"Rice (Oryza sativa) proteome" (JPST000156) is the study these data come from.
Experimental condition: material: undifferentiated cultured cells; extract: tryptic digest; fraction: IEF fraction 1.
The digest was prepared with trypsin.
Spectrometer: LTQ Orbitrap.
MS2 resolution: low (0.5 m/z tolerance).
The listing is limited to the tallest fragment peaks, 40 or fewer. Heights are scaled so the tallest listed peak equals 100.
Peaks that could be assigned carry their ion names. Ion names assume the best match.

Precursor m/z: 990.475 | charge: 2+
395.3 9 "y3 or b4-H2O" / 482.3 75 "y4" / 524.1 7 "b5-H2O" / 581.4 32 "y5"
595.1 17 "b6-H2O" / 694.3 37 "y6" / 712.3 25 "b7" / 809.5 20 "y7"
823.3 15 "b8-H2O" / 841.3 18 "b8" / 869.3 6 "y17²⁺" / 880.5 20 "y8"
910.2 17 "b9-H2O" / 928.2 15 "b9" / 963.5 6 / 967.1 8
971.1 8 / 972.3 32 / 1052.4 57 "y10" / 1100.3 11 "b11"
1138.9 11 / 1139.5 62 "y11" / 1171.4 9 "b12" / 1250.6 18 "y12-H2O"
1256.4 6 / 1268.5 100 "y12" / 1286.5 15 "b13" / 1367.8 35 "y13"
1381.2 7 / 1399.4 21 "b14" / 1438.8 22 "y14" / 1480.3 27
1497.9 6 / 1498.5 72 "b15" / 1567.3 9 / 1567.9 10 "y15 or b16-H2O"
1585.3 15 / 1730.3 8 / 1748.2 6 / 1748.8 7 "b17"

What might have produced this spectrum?
ELGLEAVESGDADLVSYGR
ID confidence: firm, 99%

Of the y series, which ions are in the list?
y4, y5, y6, y7, y8, y10, y11, y12, y13, y14 and y17.

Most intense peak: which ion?
m/z 1268.5 = y12; the last 12 residues (ESGDADLVSYGR), charge 1+.

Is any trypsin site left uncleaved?
Zero.